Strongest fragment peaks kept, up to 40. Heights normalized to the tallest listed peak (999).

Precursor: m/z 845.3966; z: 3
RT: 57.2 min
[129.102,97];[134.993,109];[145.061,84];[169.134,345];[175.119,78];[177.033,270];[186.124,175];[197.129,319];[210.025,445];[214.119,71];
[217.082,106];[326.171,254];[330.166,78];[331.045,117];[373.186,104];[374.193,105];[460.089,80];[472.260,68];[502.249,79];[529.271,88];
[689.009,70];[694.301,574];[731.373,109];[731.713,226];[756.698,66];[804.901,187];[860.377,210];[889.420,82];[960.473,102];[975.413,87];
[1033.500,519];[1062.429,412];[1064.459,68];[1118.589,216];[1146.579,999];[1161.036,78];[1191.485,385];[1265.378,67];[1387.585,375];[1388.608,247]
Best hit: NVNIYRDSAIPVESDTDDEGAPR with an M+1 precursor
P(correct): 90%
Modifications: none; Chemical formula: C105H165N31O42; Explained intensity: 64%; Neutral mass: 2533.168 Da (M+1 peak)
Peak labels: PV-CO internal (169.134), y1 (175.119), a2 (186.124), PV internal (197.129), b2 (214.119), ES internal (217.082), PVE internal (326.171), y5 (529.271), y13^2 (694.301), y8 (860.377), y9 (975.413), b9 (1033.500), y10 (1062.429), a10 (1118.589), b10 (1146.579), y11 (1191.485), y13 (1387.585)

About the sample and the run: Source organism: Homo sapiens. Sample details: strain: HEK293; material: cells; method: affinity purification LC-MS/MS, Q Exactive. The proteins had been digested by trypsin. Fragmentation mode: HCD.